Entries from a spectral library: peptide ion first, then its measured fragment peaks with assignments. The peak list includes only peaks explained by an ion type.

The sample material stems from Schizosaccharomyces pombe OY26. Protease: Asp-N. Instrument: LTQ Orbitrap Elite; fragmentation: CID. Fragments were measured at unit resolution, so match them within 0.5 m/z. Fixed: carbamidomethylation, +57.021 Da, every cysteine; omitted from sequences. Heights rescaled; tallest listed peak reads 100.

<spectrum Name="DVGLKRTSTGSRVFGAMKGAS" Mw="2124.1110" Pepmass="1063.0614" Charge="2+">
<mz_values>669.5 839.6 930.7 997.0 1005.8 1010.8 1015.8 1023.7 1456.8 1457.8</mz_values>
<intensity_values>2 2 3 29 100 9 3 12 6 3</intensity_values>
<ann>"b6" "b8-H2O" "a9" "y20-H2O++" "y20++" "b20++" "b10" "y10" "y15" "y15 isotope"</ann>
</spectrum>
Conf.: confident

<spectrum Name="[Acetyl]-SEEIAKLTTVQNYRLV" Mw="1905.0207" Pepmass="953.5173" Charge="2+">
<mz_values>388.1 483.2 501.2 502.4 572.3 664.4 668.0 775.5 792.4 795.4 813.5 814.5 838.7 891.6 892.6 914.4 992.6 993.6 1076.6 1093.6 1094.6 1188.8 1189.7 1206.7 1207.7 1334.8 1335.8 1405.9 1406.9</mz_values>
<intensity_values>30 5 22 4 11 12 7 6 34 17 17 6 12 21 6 7 38 13 8 100 36 5 6 85 40 24 10 23 12</intensity_values>
<ann>"b3" "b4-H2O" "b4" "b4 isotope" "b5" "y5" "y11++" "y6-NH3" "y6" "b7-H2O" "b7" "b7 isotope" "b14++" "y7" "y7 isotope" "b8" "y8" "y8 isotope" "y9-NH3" "y9" "y9 isotope" "y10-H2O" "y10-NH3" "y10" "y10 isotope" "y11" "y11 isotope" "y12" "y12 isotope"</ann>
</spectrum>
Conf.: confident

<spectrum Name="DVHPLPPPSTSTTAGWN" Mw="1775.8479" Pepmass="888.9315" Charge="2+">
<mz_values>352.1 562.3 701.5 719.3 729.9 756.6 822.8 853.6 1021.4 1023.5 1041.5 1118.4 1128.5 1198.6 1211.6 1215.4 1229.7 1330.6 1401.8 1402.6</mz_values>
<intensity_values>9 28 7 6 12 13 100 7 6 9 9 9 8 7 6 42 10 8 27 9</intensity_values>
<ann>"b3" "b5" "b14++" "y7-NH3" "b15++" "b7" "b16++ or y16-H2O++" "b8" "y10" "b10-H2O" "b10" "y11" "b11" "y12-NH3" "b12-H2O" "y12" "b12" "b13" "b14" "b14 isotope"</ann>
</spectrum>
Conf.: confident

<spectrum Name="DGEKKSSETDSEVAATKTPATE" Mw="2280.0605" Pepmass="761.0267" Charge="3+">
<mz_values>417.2 518.3 628.3 645.3 646.3 697.1 714.2 818.4 882.7 889.4 890.3 933.2 988.4 989.4 1017.2 1068.0</mz_values>
<intensity_values>32 15 24 15 50 91 16 96 34 100 32 62 24 14 54 28</intensity_values>
<ann>"y4" "y5" "b6-NH3 or y6-H2O" "b6" "y6" "b13++" "b7-H2O" "y8 or b16++" "b17++" "y9" "y9 isotope" "b18++" "y10" "y10 isotope" "b20++" "b21++"</ann>
</spectrum>
Conf.: confident